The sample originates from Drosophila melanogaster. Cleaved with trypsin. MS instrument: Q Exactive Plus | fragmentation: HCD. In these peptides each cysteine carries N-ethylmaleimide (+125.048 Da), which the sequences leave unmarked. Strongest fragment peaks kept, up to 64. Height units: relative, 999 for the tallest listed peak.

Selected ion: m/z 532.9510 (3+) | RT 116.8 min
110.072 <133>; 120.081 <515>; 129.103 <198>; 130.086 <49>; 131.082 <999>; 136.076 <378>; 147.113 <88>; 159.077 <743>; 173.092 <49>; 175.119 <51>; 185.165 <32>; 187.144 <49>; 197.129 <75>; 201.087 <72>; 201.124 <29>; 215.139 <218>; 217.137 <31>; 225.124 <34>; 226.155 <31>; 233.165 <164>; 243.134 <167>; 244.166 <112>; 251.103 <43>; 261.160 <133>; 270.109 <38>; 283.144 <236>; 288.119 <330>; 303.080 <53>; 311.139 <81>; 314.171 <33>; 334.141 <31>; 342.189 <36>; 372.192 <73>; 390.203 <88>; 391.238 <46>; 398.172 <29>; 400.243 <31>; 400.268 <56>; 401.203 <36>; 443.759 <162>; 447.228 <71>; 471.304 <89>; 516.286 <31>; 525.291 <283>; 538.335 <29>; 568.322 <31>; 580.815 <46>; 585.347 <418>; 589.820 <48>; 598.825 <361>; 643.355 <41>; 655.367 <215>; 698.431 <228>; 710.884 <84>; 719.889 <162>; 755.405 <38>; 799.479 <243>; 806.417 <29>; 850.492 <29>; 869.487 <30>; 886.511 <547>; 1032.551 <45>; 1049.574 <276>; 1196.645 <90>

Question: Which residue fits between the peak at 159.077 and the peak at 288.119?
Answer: The gap amounts to 129.042; the matching residue is glutamate (E) at residue mass 129.043.

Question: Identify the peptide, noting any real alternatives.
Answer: SAELFYSTINARPK (0.99)

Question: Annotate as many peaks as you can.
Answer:
120.081: imm F
129.103: y1-H2O
130.086: y1-NH3
131.082: a2
136.076: imm Y
147.113: y1
159.077: b2
173.092: AE-CO internal
187.144: TI-CO internal
197.129: TI-H2O internal
201.087: AE internal
215.139: TI internal
225.124: EL-H2O internal
226.155: y2-H2O
233.165: LF-CO internal
243.134: EL internal
244.166: y2
251.103: YS internal
261.160: LF internal
270.109: b3-H2O
283.144: FY-CO internal
288.119: b3
311.139: FY internal
314.171: AEL internal
342.189: NAR internal
372.192: ELF-H2O internal
390.203: ELF internal
391.238: y7-H2O++
398.172: FYS internal
400.243: y7++
400.268: y3
401.203: b4
443.759: y8++
471.304: y4
516.286: y9-H2O++
525.291: y9++
568.322: y5-NH3
585.347: y5
589.820: y10-H2O++
598.825: y10++
655.367: y11++
698.431: y6
710.884: y12-H2O++
719.889: y12++
755.405: y13++
799.479: y7
869.487: y8-NH3
886.511: y8
1032.551: y9-NH3
1049.574: y9
1196.645: y10

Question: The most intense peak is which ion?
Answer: The peak at m/z 131.082 is a2: the first 2 residues (SA), charge 1+, minus CO.

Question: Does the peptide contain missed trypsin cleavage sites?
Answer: Zero missed sites.